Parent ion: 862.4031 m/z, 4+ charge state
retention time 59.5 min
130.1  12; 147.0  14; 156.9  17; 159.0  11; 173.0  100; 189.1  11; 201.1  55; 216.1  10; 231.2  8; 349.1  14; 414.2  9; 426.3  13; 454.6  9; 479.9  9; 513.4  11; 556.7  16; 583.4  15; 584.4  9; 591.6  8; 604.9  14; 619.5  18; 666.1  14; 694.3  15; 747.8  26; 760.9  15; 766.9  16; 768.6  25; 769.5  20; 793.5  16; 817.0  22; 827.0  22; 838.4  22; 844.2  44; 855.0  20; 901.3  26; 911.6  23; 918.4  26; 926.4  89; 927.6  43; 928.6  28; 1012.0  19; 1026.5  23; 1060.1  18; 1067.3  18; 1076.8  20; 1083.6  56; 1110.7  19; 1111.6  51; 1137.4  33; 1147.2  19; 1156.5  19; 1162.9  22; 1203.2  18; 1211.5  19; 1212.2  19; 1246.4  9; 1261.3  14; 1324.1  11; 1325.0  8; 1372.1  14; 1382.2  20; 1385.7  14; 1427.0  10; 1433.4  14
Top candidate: SLDGASVSEN[Deamidated]HEIYMKDSVSAAEVGTGQYATTK (prob. 0.70)
Fragment assignments:
130.1  12 "y1-NH3"; 147.0  14 "y1"; 156.9  17 "none"; 159.0  11 "none"; 173.0  100 "a2"; 189.1  11 "none"; 201.1  55 "b2"; 216.1  10 "none"; 231.2  8 "y2-NH3"; 349.1  14 "y3"; 414.2  9 "none"; 426.3  13 "none"; 454.6  9 "none"; 479.9  9 "none"; 513.4  11 "y10^2 or b6-H2O"; 556.7  16 "none"; 583.4  15 "y5"; 584.4  9 "none"; 591.6  8 "none"; 604.9  14 "none"; 619.5  18 "none"; 666.1  14 "none"; 694.3  15 "y6-NH3"; 747.8  26 "none"; 760.9  15 "none"; 766.9  16 "none"; 768.6  25 "y7"; 769.5  20 "none"; 793.5  16 "none"; 817.0  22 "none"; 827.0  22 "none"; 838.4  22 "none"; 844.2  44 "none"; 855.0  20 "none"; 901.3  26 "none"; 911.6  23 "none"; 918.4  26 "none"; 926.4  89 "y9"; 927.6  43 "y9 isotope"; 928.6  28 "none"; 1012.0  19 "none"; 1026.5  23 "none"; 1060.1  18 "none"; 1067.3  18 "b20-H2O^2 or b31^3"; 1076.8  20 "none"; 1083.6  56 "none"; 1110.7  19 "y21^2"; 1111.6  51 "b21^2"; 1137.4  33 "none"; 1147.2  19 "b22^2"; 1156.5  19 "none"; 1162.9  22 "none"; 1203.2  18 "none"; 1211.5  19 "b23^2"; 1212.2  19 "none"; 1246.4  9 "none"; 1261.3  14 "b24^2"; 1324.1  11 "none"; 1325.0  8 "none"; 1372.1  14 "none"; 1382.2  20 "none"; 1385.7  14 "none"; 1427.0  10 "none"; 1433.4  14 "none"

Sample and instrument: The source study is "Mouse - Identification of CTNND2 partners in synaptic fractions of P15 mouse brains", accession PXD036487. Sample source (organism): Mus musculus. Brain subcellular fractionation gave CHAPS-solubilised synaptic membranes; co-IP used anti-CTNND2 or IgG cross-linked to protein G magnetic beads; on-bead trypsin/LysC digestion; C18 StageTip desalting; LC-MS/MS on an Orbitrap Fusion. Sample conditions: strain: Swiss; material: brain synaptic membrane fraction; time: postnatal day 15. Digested with trypsin. Spectra were recorded on Orbitrap Fusion using HCD fragmentation. Fragments were measured at unit resolution, so match them within 0.5 m/z.